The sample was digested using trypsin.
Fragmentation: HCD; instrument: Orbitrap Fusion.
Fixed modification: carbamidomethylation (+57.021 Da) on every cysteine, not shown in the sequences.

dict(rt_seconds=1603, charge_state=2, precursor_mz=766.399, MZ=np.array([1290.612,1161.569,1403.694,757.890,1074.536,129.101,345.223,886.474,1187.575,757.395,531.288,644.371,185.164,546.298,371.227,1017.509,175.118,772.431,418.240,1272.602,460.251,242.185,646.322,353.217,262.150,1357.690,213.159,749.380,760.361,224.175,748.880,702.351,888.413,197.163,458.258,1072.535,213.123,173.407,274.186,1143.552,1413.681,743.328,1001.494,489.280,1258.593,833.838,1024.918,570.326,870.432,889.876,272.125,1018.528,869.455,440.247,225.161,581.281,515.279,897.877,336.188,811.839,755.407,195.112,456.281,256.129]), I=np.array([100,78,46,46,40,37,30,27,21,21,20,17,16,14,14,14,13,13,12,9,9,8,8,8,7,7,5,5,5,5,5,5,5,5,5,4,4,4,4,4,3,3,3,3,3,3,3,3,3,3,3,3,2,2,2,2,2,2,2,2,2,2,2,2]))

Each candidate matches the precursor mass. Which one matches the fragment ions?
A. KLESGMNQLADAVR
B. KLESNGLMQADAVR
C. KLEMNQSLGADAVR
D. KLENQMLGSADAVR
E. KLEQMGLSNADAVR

Chosen: A (KLESGMNQLADAVR).

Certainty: almost certain
Labelled peaks:
1290.612 → y12
1161.569 → y11
1403.694 → y13
757.890 → prec-NH3²⁺
1074.536 → y10
345.223 → y3
886.474 → y8
1187.575 → b11
757.395 → prec-H2O²⁺
531.288 → y5
644.371 → y6
371.227 → b3
1017.509 → y9
175.118 → y1
772.431 → y7
1272.602 → y12-H2O
460.251 → y4
242.185 → b2
646.322 → b6
353.217 → b3-H2O
1357.690 → b13
760.361 → b7
224.175 → b2-H2O
702.351 → y13²⁺
888.413 → b8
458.258 → b4
1072.535 → b10
274.186 → y2
1143.552 → y11-H2O
743.328 → b7-NH3
1001.494 → b9
1258.593 → b12
869.455 → y8-NH3
440.247 → b4-H2O
225.161 → b2-NH3
581.281 → y11²⁺
515.279 → b5
755.407 → y7-NH3